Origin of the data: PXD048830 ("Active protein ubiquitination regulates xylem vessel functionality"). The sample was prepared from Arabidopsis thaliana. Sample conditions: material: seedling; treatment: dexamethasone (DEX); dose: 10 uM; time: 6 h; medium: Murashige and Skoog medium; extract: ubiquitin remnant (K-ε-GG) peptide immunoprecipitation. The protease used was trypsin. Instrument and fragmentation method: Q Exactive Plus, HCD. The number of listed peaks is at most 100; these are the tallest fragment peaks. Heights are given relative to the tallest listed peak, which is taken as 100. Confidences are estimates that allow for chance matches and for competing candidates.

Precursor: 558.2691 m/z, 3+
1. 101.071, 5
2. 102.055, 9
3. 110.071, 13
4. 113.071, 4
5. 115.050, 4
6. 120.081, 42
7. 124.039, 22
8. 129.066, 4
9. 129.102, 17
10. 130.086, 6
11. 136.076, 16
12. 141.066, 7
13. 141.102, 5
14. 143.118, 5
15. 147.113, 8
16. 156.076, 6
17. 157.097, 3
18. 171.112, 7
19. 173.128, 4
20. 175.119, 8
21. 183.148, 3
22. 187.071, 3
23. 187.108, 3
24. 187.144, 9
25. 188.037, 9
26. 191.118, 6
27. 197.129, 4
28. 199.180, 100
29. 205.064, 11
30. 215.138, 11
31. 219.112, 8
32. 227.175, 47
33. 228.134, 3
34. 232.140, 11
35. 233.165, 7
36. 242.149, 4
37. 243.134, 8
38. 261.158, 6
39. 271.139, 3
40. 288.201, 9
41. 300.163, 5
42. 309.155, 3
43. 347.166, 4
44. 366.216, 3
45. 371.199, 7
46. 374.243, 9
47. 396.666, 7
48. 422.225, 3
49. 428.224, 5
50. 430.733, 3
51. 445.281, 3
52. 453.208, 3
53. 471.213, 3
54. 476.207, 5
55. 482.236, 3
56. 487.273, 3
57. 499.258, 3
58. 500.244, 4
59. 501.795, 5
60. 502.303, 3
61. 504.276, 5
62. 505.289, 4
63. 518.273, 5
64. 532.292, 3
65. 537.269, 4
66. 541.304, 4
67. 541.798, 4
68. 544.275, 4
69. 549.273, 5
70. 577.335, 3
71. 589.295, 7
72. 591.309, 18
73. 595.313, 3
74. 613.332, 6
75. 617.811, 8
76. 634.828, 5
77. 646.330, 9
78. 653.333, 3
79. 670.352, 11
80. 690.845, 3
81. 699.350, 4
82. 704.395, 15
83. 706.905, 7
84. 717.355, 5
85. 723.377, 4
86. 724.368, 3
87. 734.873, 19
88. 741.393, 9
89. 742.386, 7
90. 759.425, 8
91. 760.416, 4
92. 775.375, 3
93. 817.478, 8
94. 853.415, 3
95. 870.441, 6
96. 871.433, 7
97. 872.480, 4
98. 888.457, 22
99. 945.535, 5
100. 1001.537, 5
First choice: GM(+15.99)AEADHQILSSEIR
Match confidence: very strong
Molecular formula: C68H113N21O26S
Calculated mass: 1671.7886 Da
Precursor error: -1.9 ppm
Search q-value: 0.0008
Observed mass: 1671.785 Da
Order taken from the database: G1-M2, A5-D6, S12-E13
Marked peaks:
y1+ +R: 175.119
y2+ +I: 288.201
y4+ +SE: 504.276
y5+ +S: 591.309
y6+ +L: 704.395
y7+ +I: 817.478
y8+ +Q: 945.535
y9++ +H: 541.798
y11++ +AD: 634.828
y12++ +E: 699.350
y13++ +A: 734.873
b2+ +GM(+15.99): 205.064
y12-NH3++: 690.845
b2-CH4SO+: 141.066
b9-H2O++: 476.207
imm. Q: 101.071
imm. E: 102.055
imm. H: 110.071